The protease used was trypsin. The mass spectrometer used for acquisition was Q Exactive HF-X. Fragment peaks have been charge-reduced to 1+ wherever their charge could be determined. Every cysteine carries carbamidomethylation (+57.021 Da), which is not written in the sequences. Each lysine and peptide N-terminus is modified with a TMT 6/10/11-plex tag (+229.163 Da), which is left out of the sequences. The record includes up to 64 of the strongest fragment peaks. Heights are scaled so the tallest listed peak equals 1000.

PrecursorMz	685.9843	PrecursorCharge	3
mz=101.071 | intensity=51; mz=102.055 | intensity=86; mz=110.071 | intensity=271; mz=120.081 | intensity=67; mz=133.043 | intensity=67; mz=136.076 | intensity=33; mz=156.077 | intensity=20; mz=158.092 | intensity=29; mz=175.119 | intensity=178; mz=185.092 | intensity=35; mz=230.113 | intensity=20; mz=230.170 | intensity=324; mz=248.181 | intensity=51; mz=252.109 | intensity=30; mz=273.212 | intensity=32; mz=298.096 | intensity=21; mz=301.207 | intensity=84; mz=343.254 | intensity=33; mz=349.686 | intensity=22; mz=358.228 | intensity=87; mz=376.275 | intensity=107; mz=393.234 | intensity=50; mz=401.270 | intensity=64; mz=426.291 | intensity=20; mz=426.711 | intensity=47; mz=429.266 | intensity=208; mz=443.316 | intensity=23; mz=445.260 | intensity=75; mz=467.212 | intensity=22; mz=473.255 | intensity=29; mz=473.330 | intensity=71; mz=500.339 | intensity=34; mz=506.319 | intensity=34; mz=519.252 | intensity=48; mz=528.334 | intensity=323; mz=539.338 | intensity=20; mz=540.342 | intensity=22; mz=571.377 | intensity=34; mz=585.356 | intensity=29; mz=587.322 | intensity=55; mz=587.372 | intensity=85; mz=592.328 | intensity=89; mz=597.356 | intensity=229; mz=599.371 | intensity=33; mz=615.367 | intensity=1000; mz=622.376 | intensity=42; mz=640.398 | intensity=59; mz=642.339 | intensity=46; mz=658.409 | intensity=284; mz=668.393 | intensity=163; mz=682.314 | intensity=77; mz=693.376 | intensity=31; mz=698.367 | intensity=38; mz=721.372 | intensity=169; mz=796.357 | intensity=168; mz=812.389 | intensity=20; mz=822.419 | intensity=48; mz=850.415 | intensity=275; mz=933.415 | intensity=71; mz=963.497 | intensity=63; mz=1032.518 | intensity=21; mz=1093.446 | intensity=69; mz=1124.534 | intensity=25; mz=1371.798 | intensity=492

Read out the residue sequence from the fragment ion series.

Precursor record: m/z 685.9843 | charge 3+ | neutral mass 2054.931 Da.

y-ion series, C-terminus onward, starting at 19.018 (water plus a proton):
y1 175.119: +156.101 = R
y ion 519.252: +344.133 = an unassigned stretch
y ion 682.314: +163.062 = Y
y ion 796.357: +114.043 = N
y ion 933.415: +137.058 = H
y ion 1093.446: +160.031 = C(+57.02)
Last y ion to whole peptide (MH+): 962.49 = an unassigned stretch

b series, read from the N-terminus, starting from a proton (1.007):
b ion 358.228: +357.221 = maybe Q, or A + G, after taking off the terminal +229.16; order not shown
b ion 445.260: +87.032 = S
b ion 592.328: +147.068 = F
b ion 721.372: +129.044 = E
b ion 850.415: +129.043 = E
b ion 963.497: +113.082 = L/I

Partial sequence: <357.221>SFEELCHNY<344.133>R. L is written for L/I.

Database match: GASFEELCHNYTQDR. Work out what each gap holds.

The gap of 357.221 is [+229.1629]-GA, calculated 357.222.
The gap of 344.133 is TQD, calculated 344.133.
Its calculated mass is 2054.932 Da, and the precursor gives 2054.931.

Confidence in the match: firm
Fragment matches: Q immonium 101.071 | E immonium 102.055 | H immonium 110.071 | F immonium 120.081 | C(cam) immonium 133.043 | Y immonium 136.076 | y1-NH3 158.092 | y1 175.119 | tag ion 230.170 | b2 358.228 | b3 445.260 | y7 2+ 467.212 | y4 519.252 | b4 592.328 | y5 682.314 | a5 693.376 | b5 721.372 | y6 796.357 | a6 822.419 | b6 850.415 | y7 933.415 | b7 963.497 | y8 1093.446